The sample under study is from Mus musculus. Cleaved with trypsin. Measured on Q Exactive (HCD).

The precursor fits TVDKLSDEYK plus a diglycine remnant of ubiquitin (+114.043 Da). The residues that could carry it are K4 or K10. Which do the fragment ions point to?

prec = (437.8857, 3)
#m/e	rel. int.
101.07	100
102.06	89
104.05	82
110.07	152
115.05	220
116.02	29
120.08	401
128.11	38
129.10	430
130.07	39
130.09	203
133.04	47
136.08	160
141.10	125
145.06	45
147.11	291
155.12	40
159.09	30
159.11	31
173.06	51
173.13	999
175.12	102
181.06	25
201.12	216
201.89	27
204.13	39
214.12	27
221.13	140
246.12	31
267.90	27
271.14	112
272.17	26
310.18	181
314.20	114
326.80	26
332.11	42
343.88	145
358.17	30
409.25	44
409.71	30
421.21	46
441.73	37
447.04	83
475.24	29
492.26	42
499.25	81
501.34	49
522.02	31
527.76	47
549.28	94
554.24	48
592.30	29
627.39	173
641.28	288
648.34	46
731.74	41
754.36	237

The location is K4: TVDK[GG]LSDEYK. The signal assigned to y1 at 147.11, y5 at 641.28 and y6 at 754.36 is compatible with K4 and not with K10.

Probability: 0.99
Fragment annotation:
- 102.06: imm E
- 129.10: y1-H2O
- 130.09: y1-NH3
- 136.08: imm Y
- 147.11: y1
- 173.13: a2
- 201.12: b2
- 310.18: y2
- 332.11: int. SDE
- 358.17: int. DK[GG]
- 421.21: y3-H2O
- 554.24: y4
- 641.28: y5
- 754.36: y6